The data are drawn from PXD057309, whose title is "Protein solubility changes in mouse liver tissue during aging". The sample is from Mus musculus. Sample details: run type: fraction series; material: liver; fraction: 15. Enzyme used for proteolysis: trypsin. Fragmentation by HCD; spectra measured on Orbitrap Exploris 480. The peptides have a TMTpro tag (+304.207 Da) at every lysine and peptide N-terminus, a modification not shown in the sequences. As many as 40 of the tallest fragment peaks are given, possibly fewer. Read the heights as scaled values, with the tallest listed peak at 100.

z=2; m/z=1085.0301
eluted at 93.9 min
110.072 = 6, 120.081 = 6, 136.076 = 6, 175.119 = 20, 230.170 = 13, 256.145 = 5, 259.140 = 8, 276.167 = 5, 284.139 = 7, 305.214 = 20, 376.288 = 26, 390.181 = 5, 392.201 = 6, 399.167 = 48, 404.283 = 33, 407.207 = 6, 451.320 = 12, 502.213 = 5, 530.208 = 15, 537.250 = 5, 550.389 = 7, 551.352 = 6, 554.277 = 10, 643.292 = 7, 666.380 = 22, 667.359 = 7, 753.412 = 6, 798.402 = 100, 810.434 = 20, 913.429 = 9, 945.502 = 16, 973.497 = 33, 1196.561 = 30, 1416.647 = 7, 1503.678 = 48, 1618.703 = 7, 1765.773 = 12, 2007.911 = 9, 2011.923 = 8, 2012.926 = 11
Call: VFDSGYPWDMIFMTR
Match confidence: 99%
Modifications: only the fixed ones; Share of listed intensity explained: 89%; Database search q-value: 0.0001; Protein match: Flavin-containing monooxygenase 1 (Fmo1, P50285); Residues: 224-238; Order taken from the database: P7-W8
Peak annotations: 120.081 -> imm. F, 136.076 -> imm. Y, 175.119 -> y(1), 256.145 -> PW-CO internal, 259.140 -> y(2)-NH3, 276.167 -> y(2), 284.139 -> PW internal, 305.214 -> whole tag, 376.288 -> a(1), 390.181 -> y(3)-NH3, 392.201 -> MIF internal, 399.167 -> PWD internal, 404.283 -> b(1), 407.207 -> y(3), 530.208 -> PWDM internal, 537.250 -> y(4)-NH3, 551.352 -> b(2), 554.277 -> y(4), 643.292 -> PWDMI internal, 666.380 -> b(3), 667.359 -> y(5), 753.412 -> b(4), 798.402 -> y(6), 810.434 -> b(5), 913.429 -> y(7), 945.502 -> a(6), 973.497 -> b(6), 1196.561 -> y(9), 1416.647 -> y(11), 1503.678 -> y(12), 1618.703 -> y(13), 1765.773 -> y(14)